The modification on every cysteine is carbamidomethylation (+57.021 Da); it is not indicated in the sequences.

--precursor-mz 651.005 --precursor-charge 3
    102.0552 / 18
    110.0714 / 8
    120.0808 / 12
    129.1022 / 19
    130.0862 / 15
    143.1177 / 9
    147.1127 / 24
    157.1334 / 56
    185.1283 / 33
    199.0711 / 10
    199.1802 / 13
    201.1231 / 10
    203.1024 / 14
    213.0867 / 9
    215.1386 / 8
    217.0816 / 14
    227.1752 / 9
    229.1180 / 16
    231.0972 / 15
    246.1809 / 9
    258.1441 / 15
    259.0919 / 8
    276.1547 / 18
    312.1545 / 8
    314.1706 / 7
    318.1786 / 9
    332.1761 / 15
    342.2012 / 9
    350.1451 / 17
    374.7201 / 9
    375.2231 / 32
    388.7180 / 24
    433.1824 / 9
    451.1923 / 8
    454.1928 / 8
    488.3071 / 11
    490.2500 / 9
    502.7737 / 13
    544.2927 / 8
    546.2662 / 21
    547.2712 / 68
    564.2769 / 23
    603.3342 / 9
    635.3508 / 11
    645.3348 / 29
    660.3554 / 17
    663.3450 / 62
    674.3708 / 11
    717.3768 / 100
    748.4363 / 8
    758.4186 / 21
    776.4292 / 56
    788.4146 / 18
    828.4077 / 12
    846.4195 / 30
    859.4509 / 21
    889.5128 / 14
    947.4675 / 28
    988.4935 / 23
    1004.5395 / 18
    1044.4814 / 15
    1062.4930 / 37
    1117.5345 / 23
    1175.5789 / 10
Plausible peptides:
* PN[+0.9840]HTLVLLDTEGLGDVEK (99%)
Modified residues: deamidation on N2
Share of listed intensity explained: 77%
Bond coverage: 16 of 17
Neutral mass: 1949.993 Da
Identified fragments:
ion	m/z
y1 +K	147.11
y2 +E	276.15
y3 +V	375.22
y4 +D	490.25
y5 +G	547.27
y6 +L	660.36
y7 +G	717.38
y8 +E	846.42
y9 +T	947.47
y10 +D	1062.49
y11 +L	1175.58
b2 +PN[+0.9840]	213.09
b3 +H	350.15
b4 +T	451.19
b5 +L	564.28
b6 +V	663.35
b6++	332.18
b7 +L	776.43
b7++	388.72
b8 +L	889.51
b9 +D	1004.54
b9++	502.77
y1-H2O	129.10
y1-NH3	130.09
y2-H2O	258.14
y8-H2O	828.41
y10-H2O	1044.48
b4-H2O	433.18
b5-H2O	546.27
b7-H2O	758.42
b10-H2O++	544.29
a6	635.35
a7	748.44
precursor-NH3+++	645.33
DT-H2O internal	199.07
LL-CO internal	199.18
LD-CO internal	201.12
TE-CO internal	203.10
TL internal	215.14
DT internal	217.08
LL internal	227.18
LD internal	229.12
TE internal	231.10
LLD internal	342.20
immonium E	102.06
immonium H	110.07

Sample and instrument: This one is from Homo sapiens. The sample: material: saliva; clinical group: healthy; fraction: 6. Protease used: trypsin. Precursor fragmentation: HCD.